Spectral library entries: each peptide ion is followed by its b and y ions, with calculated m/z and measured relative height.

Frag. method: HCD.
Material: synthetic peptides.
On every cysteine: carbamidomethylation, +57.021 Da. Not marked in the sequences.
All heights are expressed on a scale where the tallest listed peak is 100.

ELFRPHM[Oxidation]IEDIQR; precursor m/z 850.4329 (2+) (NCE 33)
Masse 416.2616 Int. 100 = y3+
Masse 175.1190 Int. 49 = y1+
Masse 546.3035 Int. 30 = b4+
Masse 1284.6041 Int. 25 = b10+
Masse 531.2885 Int. 18 = y4+
Masse 1154.5623 Int. 14 = y9+
Masse 585.2922 Int. 14 = b9++
Masse 642.8057 Int. 14 = b10++
Masse 785.9116 Int. 9 = y12++
Masse 1525.7468 Int. 8 = b12+
Masse 773.4152 Int. 6 = y6+
Masse 577.7848 Int. 6 = y9++
Masse 780.4152 Int. 5 = b6+
Masse 243.1339 Int. 5 = b2+
Masse 303.1775 Int. 4 = y2+
Masse 1169.5771 Int. 4 = b9+

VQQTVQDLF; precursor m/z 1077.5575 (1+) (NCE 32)
Masse 228.1343 Int. 100 = b2+
Masse 457.2405 Int. 48 = b4+
Masse 356.1928 Int. 47 = b3+
Masse 556.3090 Int. 15 = b5+
Masse 522.2559 Int. 8 = y4+
Masse 166.0863 Int. 8 = y1+
Masse 279.1703 Int. 5 = y2+
Masse 799.3945 Int. 4 = b7+
Masse 684.3675 Int. 3 = b6+
Masse 621.3243 Int. 2 = y5+
Masse 850.4305 Int. 2 = y7+

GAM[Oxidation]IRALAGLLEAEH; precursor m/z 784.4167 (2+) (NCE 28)
Masse 156.0768 Int. 100 = y1+
Masse 1412.7566 Int. 35 = b14+
Masse 356.1565 Int. 24 = y3+
Masse 285.1194 Int. 23 = y2+
Masse 1212.6769 Int. 13 = b12+
Masse 485.1991 Int. 12 = y4+
Masse 970.5502 Int. 12 = b10+
Masse 1283.7140 Int. 11 = b13+
Masse 1083.6343 Int. 9 = b11+
Masse 598.2831 Int. 9 = y5+
Masse 485.7787 Int. 8 = b10++
Masse 606.8421 Int. 8 = b12++
Masse 800.4447 Int. 7 = b8+
Masse 768.3887 Int. 7 = y7+
Masse 542.3208 Int. 7 = b11++
Masse 729.4076 Int. 6 = b7+
Masse 839.4258 Int. 5 = y8+
Masse 642.3607 Int. 4 = b13++
Masse 857.4662 Int. 4 = b9+
Masse 276.1013 Int. 2 = b3+
Masse 706.8820 Int. 2 = b14++
Masse 755.9059 Int. 2 = y14++
Masse 545.2864 Int. 2 = b5+
Masse 711.3672 Int. 2 = y6+
Masse 646.8697 Int. 2 = y12++
Masse 1023.5469 Int. 2 = y10+
Masse 720.3874 Int. 2 = y13++
Masse 952.5098 Int. 1 = y9+
Masse 429.2367 Int. 1 = b9++
Masse 616.3235 Int. 1 = b6+
Masse 590.3276 Int. 1 = y11++
Masse 1179.6481 Int. 1 = y11+
Masse 389.1853 Int. 1 = b4+
Masse 129.0659 Int. 1 = b2+

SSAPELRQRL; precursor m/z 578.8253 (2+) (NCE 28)
Masse 343.2270 Int. 100 = y5++
Masse 513.2780 Int. 73 = b9++
Masse 456.2747 Int. 41 = y7++
Masse 416.2616 Int. 27 = y3+
Masse 491.7932 Int. 23 = y8++
Masse 741.3890 Int. 16 = b7+
Masse 175.0713 Int. 16 = b2+
Masse 911.5421 Int. 12 = y7+
Masse 535.3093 Int. 9 = y9++
Masse 288.2030 Int. 8 = y2+
Masse 246.1084 Int. 8 = b3+
Masse 685.4468 Int. 7 = y5+
Masse 572.3627 Int. 5 = y4+

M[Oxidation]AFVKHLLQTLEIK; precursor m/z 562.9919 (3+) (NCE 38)
Masse 260.1969 Int. 100 = y2+
Masse 147.1128 Int. 99 = y1+
Masse 844.5139 Int. 55 = y7+
Masse 603.3712 Int. 44 = y5+
Masse 219.0798 Int. 43 = b2+
Masse 731.4298 Int. 37 = y6+
Masse 547.8320 Int. 35 = y9++
Masse 366.1482 Int. 35 = b3+
Masse 957.5979 Int. 32 = y8+
Masse 1094.6569 Int. 25 = y9+
Masse 389.2395 Int. 21 = y3+
Masse 502.3235 Int. 20 = y4+
Masse 593.3116 Int. 19 = b5+
Masse 593.3260 Int. 19 = b10++
Masse 611.8795 Int. 11 = y10++
Masse 734.9479 Int. 9 = y12++
Masse 730.3705 Int. 8 = b6+
Masse 843.4545 Int. 8 = b7+
Masse 422.2309 Int. 7 = b7++
Masse 661.4138 Int. 7 = y11++
Masse 770.4665 Int. 5 = y13++
Masse 365.6889 Int. 5 = b6++
Masse 465.2166 Int. 5 = b4+
Masse 542.8022 Int. 5 = b9++
Masse 1222.7518 Int. 4 = y10+
Masse 956.5386 Int. 4 = b8+
Masse 478.7729 Int. 3 = b8++
Masse 1084.5972 Int. 2 = b9+
Masse 297.1594 Int. 2 = b5++